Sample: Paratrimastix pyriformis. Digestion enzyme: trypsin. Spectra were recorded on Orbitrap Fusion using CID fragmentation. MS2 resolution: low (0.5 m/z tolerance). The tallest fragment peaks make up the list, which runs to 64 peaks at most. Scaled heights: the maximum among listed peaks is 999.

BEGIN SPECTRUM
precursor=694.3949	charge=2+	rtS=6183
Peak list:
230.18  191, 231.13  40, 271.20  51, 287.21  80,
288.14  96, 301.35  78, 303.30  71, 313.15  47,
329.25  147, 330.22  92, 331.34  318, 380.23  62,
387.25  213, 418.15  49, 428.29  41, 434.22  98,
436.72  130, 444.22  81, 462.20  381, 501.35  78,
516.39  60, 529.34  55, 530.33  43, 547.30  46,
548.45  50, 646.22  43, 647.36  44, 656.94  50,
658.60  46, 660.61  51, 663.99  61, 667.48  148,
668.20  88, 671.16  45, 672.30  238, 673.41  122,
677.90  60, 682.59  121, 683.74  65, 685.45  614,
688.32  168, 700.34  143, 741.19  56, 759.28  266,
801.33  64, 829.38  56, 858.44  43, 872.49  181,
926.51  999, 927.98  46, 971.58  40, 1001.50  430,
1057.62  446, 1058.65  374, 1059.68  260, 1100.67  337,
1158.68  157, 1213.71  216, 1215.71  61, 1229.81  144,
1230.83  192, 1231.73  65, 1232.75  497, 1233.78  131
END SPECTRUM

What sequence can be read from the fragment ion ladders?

Since the precursor at m/z 694.3949 has charge 2+, its neutral mass is 1386.775 Da.

From a start of water plus a proton (19.018), the y ions read from the C-terminal end:
y2 288.14: +269.12 = a gap that could be L/I + R
y3 387.25: +99.11 = V
y4 516.39: +129.14 = E
y6 700.34: +183.95 = a gap that could be A + L/I, or P + S
y7 829.38: +129.04 = E
y8 926.51: +97.13 = P
y9 1057.62: +131.11 = M
From the last y ion up to MH+: 330.16 = T with the terminal +229.16

b series | from N-terminus | start H+ (1.007):
b1 331.34: +330.33 = T with the terminal +229.16
b2 462.20: +130.86 = M
b4 688.32: +226.12 = a gap that could be E + P, or L/I + L/I
b5 759.28: +70.96 = A
b6 872.49: +113.21 = L/I
b7 1001.50: +129.01 = E
b8 1100.67: +99.17 = V
b9 1213.71: +113.04 = L/I
MH+ minus water minus the last b ion: 156.06 = R

The spectrum is assigned to (tmt)-TMPEAIEVLR, calculated mass 1386.774 Da. Note that the steps do not separate L from I.

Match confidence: secure
Peak assignments: 288.14 = y(2) +LR, 387.25 = y(3) +V, 516.39 = y(4) +E, 700.34 = y(6) +AI, 829.38 = y(7) +E, 926.51 = y(8) +P, 1057.62 = y(9) +M, 529.34 = y(9) 2+, 331.34 = b(1) +(tmt)-T, 462.20 = b(2) +M, 688.32 = b(4) +PE, 759.28 = b(5) +A, 872.49 = b(6) +I, 1001.50 = b(7) +E, 1100.67 = b(8) +V, 1213.71 = b(9) +L, 271.20 = y(2)-NH3, 444.22 = b(2)-H2O, 303.30 = a(1), 434.22 = a(2), 685.45 = parent-H2O 2+, 1058.65 = y(9) 13C